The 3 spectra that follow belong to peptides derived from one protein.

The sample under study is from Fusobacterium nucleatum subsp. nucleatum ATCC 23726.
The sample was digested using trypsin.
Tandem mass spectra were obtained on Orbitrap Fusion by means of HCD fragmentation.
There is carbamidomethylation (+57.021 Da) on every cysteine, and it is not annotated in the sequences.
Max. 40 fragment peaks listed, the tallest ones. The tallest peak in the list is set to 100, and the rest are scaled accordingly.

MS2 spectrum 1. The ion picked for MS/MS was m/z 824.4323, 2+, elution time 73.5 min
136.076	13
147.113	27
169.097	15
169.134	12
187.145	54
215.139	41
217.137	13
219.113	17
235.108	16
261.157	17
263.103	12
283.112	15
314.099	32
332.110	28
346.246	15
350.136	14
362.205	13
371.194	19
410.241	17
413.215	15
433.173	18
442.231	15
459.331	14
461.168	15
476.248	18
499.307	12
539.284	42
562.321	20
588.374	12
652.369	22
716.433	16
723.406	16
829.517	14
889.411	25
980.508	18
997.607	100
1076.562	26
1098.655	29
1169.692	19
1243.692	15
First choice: ESDFATPAIQEIAKK - 99%
Fragment matches: {"y(1)": 147.11, "b(3)-18": 314.10, "b(3)": 332.11, "y(3)": 346.25, "internal-SDF": 350.14, "internal-IQE": 371.19, "internal-PAIQ": 410.24, "internal-AIQE": 442.23, "y(4)": 459.33, "b(4)-18": 461.17, "y(9)^2": 499.31, "internal-PAIQE": 539.28, "y(5)": 588.37, "internal-PAIQEI": 652.37, "y(6)": 716.43, "y(7)": 829.52, "y(9)": 997.61, "y(10)": 1098.66, "y(11)": 1169.69}

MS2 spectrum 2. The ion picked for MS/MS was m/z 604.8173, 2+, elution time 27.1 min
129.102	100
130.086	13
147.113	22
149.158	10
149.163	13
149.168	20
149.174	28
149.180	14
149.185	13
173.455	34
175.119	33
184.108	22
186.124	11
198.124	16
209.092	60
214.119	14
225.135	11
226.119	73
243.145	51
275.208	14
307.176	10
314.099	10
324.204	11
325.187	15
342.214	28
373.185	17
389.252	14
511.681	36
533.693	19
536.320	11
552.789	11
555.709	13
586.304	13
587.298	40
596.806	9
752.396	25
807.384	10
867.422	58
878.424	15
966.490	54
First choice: NKVDSEFNKK - 99%
Fragment matches: {"y(1)-18": 129.10, "y(1)-17": 130.09, "y(1)": 147.11, "b(2)-18": 225.14, "b(2)-17": 226.12, "b(2)": 243.15, "y(2)": 275.21, "b(3)-18": 324.20, "b(3)-17": 325.19, "b(3)": 342.21, "y(3)": 389.25, "y(4)": 536.32, "y(6)": 752.40, "y(7)": 867.42, "y(8)": 966.49}

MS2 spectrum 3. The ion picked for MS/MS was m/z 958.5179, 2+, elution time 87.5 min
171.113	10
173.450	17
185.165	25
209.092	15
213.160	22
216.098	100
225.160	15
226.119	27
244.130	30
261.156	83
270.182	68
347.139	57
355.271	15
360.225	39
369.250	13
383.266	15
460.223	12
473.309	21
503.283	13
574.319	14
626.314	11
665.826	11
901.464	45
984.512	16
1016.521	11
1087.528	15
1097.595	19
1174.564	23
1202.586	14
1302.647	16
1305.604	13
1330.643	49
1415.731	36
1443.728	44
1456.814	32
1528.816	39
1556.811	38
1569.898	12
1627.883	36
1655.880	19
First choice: TNMITEAVRGEGAILVNK - 99%
Fragment matches: {"internal-LV-28": 185.17, "internal-LV": 213.16, "b(2)": 216.10, "y(2)-17": 244.13, "y(2)": 261.16, "b(3)": 347.14, "y(3)": 360.23, "b(4)": 460.22, "y(4)": 473.31, "b(13)^2": 665.83, "b(9)": 1016.52, "b(11)": 1202.59, "a(13)": 1302.65, "b(13)": 1330.64, "a(14)": 1415.73, "b(14)": 1443.73, "y(14)": 1456.81, "a(15)": 1528.82, "b(15)": 1556.81, "y(15)": 1569.90, "a(16)": 1627.88, "b(16)": 1655.88}
Another precursor seems to contribute: LGVIVEMSGEPTEANLEK/2 at m/z 958.49, with b(2) 171.11, b(3) 270.18, b(4) 383.27, y(4) 503.28, y(5) 574.32, y(8) 901.46, y(10) 1087.53, y(11) 1174.56, y(12) 1305.60

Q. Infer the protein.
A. Urocanate reductase (HMPREF0397_1462, D5RE27).

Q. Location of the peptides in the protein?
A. ESDFATPAIQEIAKK (66-80), TNMITEAVRGEGAILVNK (379-396), NKVDSEFNKK (479-488).

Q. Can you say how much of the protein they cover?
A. 43 out of 577 residues (7%).